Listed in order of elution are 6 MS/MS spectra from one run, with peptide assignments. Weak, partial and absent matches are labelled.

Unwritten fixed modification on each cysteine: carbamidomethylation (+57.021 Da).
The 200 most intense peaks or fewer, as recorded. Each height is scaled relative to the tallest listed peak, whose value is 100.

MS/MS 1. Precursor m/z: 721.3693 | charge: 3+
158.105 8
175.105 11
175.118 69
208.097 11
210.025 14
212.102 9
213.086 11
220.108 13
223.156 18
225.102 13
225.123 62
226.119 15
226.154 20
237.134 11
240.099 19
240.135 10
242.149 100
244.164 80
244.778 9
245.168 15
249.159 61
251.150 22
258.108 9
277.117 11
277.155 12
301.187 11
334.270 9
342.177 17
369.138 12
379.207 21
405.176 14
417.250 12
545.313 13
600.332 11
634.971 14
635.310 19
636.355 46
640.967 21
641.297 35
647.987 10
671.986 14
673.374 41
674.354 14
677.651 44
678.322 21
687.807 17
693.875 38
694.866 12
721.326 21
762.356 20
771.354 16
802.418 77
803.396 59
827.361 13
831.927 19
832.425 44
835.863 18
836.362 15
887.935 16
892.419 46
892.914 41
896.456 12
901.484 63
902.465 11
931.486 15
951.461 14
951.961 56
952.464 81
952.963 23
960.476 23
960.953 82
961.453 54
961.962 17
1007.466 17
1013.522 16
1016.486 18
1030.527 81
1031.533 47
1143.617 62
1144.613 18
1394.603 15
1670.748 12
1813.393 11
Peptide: LQQEFEDKLEVEQQNKR isolated at M+1 (90%)
Organism: Homo sapiens
Measured neutral mass: 2161.086 Da (M+1 peak)
Assigned peaks: y1 = 175.118, y3 = 417.250, y4 = 545.313, y5 = 673.374, y6 = 802.418, y7 = 901.484, y8 = 1030.527, y9 = 1143.617, y10(2+) = 636.355, y11(2+) = 693.875, y13(2+) = 831.927, y14(2+) = 896.456, y15(2+) = 960.476, b2 = 242.149, y14-17(2+) = 887.935, y15-18(2+) = 951.461, y15-17(2+) = 951.961, b2-17 = 225.123, int QE-18 = 240.099, int QE = 258.108, int EF = 277.117, int QEF = 405.176, y13(2+) iso1 = 832.425, y15-17(2+) iso1 = 952.464, y15-17(2+) iso2 = 952.963, y8 iso1 = 1031.533, y9 iso1 = 1144.613

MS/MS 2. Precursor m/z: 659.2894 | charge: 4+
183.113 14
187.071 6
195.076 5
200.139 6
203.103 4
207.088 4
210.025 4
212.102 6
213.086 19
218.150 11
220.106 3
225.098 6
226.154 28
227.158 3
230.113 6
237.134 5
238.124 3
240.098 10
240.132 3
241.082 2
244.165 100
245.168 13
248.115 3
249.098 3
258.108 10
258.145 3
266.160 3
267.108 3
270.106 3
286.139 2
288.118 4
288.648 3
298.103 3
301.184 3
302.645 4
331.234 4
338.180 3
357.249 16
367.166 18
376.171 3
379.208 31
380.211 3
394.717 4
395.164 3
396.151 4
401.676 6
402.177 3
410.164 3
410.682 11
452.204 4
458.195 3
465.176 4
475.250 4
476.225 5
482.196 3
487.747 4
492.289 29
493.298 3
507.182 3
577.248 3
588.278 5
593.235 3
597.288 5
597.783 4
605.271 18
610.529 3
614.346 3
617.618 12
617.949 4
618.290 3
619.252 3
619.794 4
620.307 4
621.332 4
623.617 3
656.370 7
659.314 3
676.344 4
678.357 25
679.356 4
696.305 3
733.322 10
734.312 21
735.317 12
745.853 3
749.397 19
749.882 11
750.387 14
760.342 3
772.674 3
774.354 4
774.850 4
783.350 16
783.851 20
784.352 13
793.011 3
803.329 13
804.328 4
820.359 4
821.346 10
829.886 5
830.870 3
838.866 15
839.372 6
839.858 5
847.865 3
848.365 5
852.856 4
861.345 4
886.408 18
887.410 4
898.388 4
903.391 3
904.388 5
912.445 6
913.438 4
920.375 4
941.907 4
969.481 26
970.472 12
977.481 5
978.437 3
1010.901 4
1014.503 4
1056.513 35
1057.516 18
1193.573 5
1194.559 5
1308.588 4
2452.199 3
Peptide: QVQHEESTEGEADHSGYAGELGFR isolated at M+1 (90%)
Organism: Homo sapiens
Measured neutral mass: 2633.128 Da (M+1 peak)
Assigned peaks: y3 = 379.208, y4 = 492.289, y5 = 621.332, y6 = 678.357, y7 = 749.397, y8 = 912.445, y9 = 969.481, y10 = 1056.513, y11 = 1193.573, y11(2+) = 597.288, y12 = 1308.588, y15(2+) = 783.350, y16(2+) = 847.865, y17(2+) = 898.388, y18(2+) = 941.907, b6(2+) = 376.171, b16(2+) = 861.345, b23(3+) = 820.359, y11-18(2+) = 588.278, y15-18(2+) = 774.354, y15-17(2+) = 774.850, y16-18(2+) = 838.866, b3-18 = 338.180, b4-18 = 475.250, b4-17 = 476.225, b4-18(2+) = 238.124, b5-17 = 605.271, b5-18(2+) = 302.645, b6-18 = 733.322, b6-17 = 734.312, b6-18(2+) = 367.166, b7-17 = 821.346, b7-18(2+) = 410.682, b11-17(2+) = 619.252, b16-17(2+) = 852.856, a2 = 200.139, int EG = 187.071, int HS-18 = 207.088, int HS = 225.098, int GEA-18 = 240.098, int HE-18 = 249.098, int GEA = 258.108, int HE = 267.108, int TEG-18 = 270.106, int TEG = 288.118, int QHE = 395.164, int HEE = 396.151, y3 iso1 = 380.211, y4 iso1 = 493.298, y6 iso1 = 679.356, b6-17 iso1 = 735.317, y15(2+) iso1 = 783.851, y15(2+) iso2 = 784.352, y16-18(2+) iso1 = 839.372, y16(2+) iso1 = 848.365, y10 iso1 = 1057.516

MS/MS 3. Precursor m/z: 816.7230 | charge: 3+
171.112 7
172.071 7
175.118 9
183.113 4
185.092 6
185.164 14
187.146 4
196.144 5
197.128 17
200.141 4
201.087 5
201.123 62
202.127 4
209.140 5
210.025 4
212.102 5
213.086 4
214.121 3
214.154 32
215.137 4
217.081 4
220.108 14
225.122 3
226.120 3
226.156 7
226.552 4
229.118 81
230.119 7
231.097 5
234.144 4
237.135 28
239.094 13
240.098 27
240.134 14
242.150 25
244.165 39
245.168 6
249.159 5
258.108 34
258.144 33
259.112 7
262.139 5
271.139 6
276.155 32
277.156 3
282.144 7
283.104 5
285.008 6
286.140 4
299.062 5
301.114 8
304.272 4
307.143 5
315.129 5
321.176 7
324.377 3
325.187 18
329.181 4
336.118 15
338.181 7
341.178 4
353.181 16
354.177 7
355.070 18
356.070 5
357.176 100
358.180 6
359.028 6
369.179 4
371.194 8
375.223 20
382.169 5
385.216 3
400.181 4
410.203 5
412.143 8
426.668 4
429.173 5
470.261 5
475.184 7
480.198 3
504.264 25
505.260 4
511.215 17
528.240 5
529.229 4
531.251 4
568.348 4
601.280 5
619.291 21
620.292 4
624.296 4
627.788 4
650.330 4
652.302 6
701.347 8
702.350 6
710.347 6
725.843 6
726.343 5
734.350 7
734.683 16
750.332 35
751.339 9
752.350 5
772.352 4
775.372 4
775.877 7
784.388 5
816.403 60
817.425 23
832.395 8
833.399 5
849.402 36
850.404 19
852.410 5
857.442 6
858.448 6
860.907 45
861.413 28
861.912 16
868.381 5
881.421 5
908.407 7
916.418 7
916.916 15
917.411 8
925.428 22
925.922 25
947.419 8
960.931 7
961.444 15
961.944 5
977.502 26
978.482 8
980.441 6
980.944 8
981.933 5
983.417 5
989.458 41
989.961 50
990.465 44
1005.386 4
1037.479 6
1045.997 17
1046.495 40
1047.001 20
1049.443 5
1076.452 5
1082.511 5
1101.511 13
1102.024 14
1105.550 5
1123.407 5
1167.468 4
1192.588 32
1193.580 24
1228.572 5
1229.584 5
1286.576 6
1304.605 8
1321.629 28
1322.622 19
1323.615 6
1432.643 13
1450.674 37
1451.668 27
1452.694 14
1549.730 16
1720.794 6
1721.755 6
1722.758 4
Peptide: VEQLGAEGNVEESQKVMDEVEK isolated at M+1 (90%)
Organism: Homo sapiens
Measured neutral mass: 2447.147 Da (M+1 peak)
Assigned peaks: y2 = 276.155, y3 = 375.223, y4 = 504.264, y5 = 619.291, y6 = 750.332, y7 = 849.402, y8 = 977.502, y9 = 1105.550, y10 = 1192.588, y11 = 1321.629, y12 = 1450.674, y12(2+) = 725.843, y13 = 1549.730, y13(2+) = 775.372, y14(2+) = 832.395, y15 = 1720.794, y15(2+) = 860.907, y16(2+) = 925.428, y18(2+) = 989.458, y19(2+) = 1045.997, b2 = 229.118, b3 = 357.176, b4 = 470.261, b8 = 784.388, y2-18 = 258.144, y5-18 = 601.280, y11-17 = 1304.605, y16-18(2+) = 916.418, y16-17(2+) = 916.916, y18-18(2+) = 980.441, y19-17(2+) = 1037.479, y20-17(2+) = 1101.511, a2 = 201.123, a3 = 329.181, int LG = 171.112, int GN = 172.071, int AE = 201.087, int QL-28 = 214.154, int ES = 217.081, int EQ-18 = 240.098, int QL = 242.150, int EQ = 258.108, int GNV = 271.139, int EGN-18 = 283.104, int EGN = 301.114, int GAEG = 315.129, int EQL-18 = 353.181, int EQL = 371.194, int EGNV = 400.181, int VMDE = 475.184, a2 iso1 = 202.127, b2 iso1 = 230.119, int EQ iso1 = 259.112, y2 iso1 = 277.156, b3 iso1 = 358.180, y5 iso1 = 620.292, y12(2+) iso1 = 726.343, y6 iso1 = 751.339, y13(2+) iso1 = 775.877, y7 iso1 = 850.404, y15(2+) iso1 = 861.413, y15(2+) iso2 = 861.912, y16-17(2+) iso1 = 917.411, y18-18(2+) iso1 = 980.944, y18(2+) iso1 = 989.961, y18(2+) iso2 = 990.465, y19(2+) iso1 = 1046.495, y19(2+) iso2 = 1047.001, y11 iso1 = 1322.622, y11 iso2 = 1323.615, y12 iso1 = 1451.668

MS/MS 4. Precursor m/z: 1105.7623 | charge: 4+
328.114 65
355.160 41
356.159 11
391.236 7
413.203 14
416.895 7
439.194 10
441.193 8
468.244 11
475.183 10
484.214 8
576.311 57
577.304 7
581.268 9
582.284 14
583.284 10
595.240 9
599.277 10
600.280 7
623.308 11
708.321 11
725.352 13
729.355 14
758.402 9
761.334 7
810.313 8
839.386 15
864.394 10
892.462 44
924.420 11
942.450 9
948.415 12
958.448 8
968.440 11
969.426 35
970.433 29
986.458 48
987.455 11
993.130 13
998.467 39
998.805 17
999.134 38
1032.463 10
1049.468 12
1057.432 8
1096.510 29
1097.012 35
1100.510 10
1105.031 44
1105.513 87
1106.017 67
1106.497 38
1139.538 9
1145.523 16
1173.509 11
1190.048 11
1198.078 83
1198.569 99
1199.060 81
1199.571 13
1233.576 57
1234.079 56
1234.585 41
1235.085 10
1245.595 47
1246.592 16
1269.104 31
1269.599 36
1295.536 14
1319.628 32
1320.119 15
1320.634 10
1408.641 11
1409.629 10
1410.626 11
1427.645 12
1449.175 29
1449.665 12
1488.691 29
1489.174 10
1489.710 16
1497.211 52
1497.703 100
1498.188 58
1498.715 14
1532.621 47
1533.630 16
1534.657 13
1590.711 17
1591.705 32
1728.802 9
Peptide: QEPQEINFPDDLPGSNTAAPVQETLHGCQPVTQEDGKESR isolated at M+1 (75%); QEPQEINFPDDLPGSN[+0.9840]TAAPVQETLHGCQPVTQEDGKESR (15%)
Organism: Homo sapiens
Measured neutral mass: 4419.020 Da (M+1 peak)
Assigned peaks, taking the likeliest candidate: y5 = 576.311, y9 = 1049.468, y11 = 1245.595, y11(2+) = 623.308, y14 = 1590.711, y15(2+) = 864.394, y21(2+) = 1198.078, y22(2+) = 1233.576, y23(2+) = 1269.104, y24(2+) = 1319.628, y28(2+) = 1497.211, y28(3+) = 998.467, b3 = 355.160, b6 = 725.352, b7 = 839.386, b8 = 986.458, y9-17 = 1032.463, y28-17(2+) = 1488.691, b5-17 = 595.240, b6-17 = 708.321, b8-18 = 968.440, b8-17 = 969.426, b11-18 = 1295.536, b12-18 = 1408.641, precursor(4+) = 1105.513, int PDD = 328.114, int PGSN = 356.159, int PQEI = 468.244, int FPDD = 475.183, int PQEIN = 582.284, int PQEINF = 729.355, int PQEIN iso1 = 583.284, b8-17 iso1 = 970.433, b8 iso1 = 987.455, y28(3+) iso1 = 998.805, y28(3+) iso2 = 999.134, y21(2+) iso1 = 1198.569, y21(2+) iso2 = 1199.060, y21(2+) iso3 = 1199.571, y22(2+) iso1 = 1234.079, y22(2+) iso2 = 1234.585, y22(2+) iso3 = 1235.085, y11 iso1 = 1246.592, y23(2+) iso1 = 1269.599, y24(2+) iso1 = 1320.119, y28(2+) iso1 = 1497.703, y14 iso1 = 1591.705

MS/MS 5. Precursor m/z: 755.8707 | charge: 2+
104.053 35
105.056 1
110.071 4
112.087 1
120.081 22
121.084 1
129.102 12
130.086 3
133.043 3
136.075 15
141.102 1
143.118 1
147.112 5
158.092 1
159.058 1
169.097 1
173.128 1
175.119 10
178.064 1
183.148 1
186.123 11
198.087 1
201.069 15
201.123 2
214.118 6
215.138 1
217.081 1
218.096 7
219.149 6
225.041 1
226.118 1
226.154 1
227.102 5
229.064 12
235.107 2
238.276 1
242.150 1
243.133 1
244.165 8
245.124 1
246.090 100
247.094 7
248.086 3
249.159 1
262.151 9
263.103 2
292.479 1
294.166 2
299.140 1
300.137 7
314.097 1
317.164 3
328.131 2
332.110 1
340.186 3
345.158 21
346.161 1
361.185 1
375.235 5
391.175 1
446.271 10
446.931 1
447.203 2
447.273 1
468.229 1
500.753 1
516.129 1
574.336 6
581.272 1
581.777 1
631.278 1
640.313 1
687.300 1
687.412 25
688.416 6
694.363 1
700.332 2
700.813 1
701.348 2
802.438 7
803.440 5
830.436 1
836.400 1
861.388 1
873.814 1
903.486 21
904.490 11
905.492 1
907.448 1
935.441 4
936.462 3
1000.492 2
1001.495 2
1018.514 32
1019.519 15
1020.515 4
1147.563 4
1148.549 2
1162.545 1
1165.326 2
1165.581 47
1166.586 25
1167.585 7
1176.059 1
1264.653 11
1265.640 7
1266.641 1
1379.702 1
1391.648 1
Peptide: MNVFDTDLQALSR isolated at M+1 (90%)
Organism: Homo sapiens
Measured neutral mass: 1509.727 Da (M+1 peak)
Assigned peaks: y1 = 175.119, y2 = 262.151, y3 = 375.235, y4 = 446.271, y5 = 574.336, y6 = 687.412, y7 = 802.438, y8 = 903.486, y9 = 1018.514, y10 = 1165.581, y11 = 1264.653, b2 = 246.090, b3 = 345.158, y1-17 = 158.092, y2-17 = 245.124, y9-17 = 1001.495, y9-18(2+) = 500.753, y10-18 = 1147.563, y10-17 = 1148.549, b2-17 = 229.064, b3-17 = 328.131, a2 = 218.096, a3 = 317.164, int LS-28 = 173.128, int NV-28 = 186.123, int LS = 201.123, int NV = 214.118, int DT = 217.081, int FD-28 = 235.107, int LQ = 242.150, int FD = 263.103, int DTD-18 = 314.097, int DTD = 332.110, int NVF = 361.185, imm. M = 104.053, imm. R-17 = 112.087, imm. F = 120.081, imm. M iso1 = 105.056, imm. F iso1 = 121.084, b2 iso1 = 247.094, b3 iso1 = 346.161, y4 iso1 = 447.273, y6 iso1 = 688.416, y7 iso1 = 803.440, y8 iso1 = 904.490, y8 iso2 = 905.492, y9 iso1 = 1019.519, y9 iso2 = 1020.515, y10 iso1 = 1166.586, y10 iso2 = 1167.585

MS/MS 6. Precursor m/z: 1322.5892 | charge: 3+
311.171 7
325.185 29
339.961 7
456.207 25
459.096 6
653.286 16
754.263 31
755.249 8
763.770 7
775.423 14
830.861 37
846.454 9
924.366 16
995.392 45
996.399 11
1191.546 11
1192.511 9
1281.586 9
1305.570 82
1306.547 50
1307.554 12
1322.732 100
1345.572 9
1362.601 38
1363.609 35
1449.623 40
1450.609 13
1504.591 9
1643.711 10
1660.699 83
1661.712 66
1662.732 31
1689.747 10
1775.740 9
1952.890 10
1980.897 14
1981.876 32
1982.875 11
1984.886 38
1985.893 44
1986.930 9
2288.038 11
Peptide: GLAPLHWADDDGNPTEQYPLNPNGSPGGVAGICSCDGR isolated at M+1 (85%)
Organism: Homo sapiens
Measured neutral mass: 3964.746 Da (M+1 peak)
Assigned peaks: y6 = 754.263, y8 = 924.366, y9 = 995.392, y13 = 1305.570, y13(2+) = 653.286, y15 = 1449.623, y17 = 1660.699, y17(2+) = 830.861, y20 = 1984.886, b7 = 775.423, b8 = 846.454, b11 = 1191.546, b13 = 1362.601, b16 = 1689.747, b18 = 1980.897, y17-17 = 1643.711, b13-17 = 1345.572, b21-17 = 2288.038, precursor(2+) = 1982.875, int PGGV = 311.171, int PLN = 325.185, int PTEQ = 456.207, y9 iso1 = 996.399, b13 iso1 = 1363.609, y17 iso1 = 1661.712, y20 iso1 = 1985.893

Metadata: The sample comes from Homo sapiens. The sample: clinical group: rheumatoid arthritis; material: CD19+ B cells; method: LC-MS/MS Q Exactive. The digest was prepared with trypsin. MS2 fragmentation method: HCD.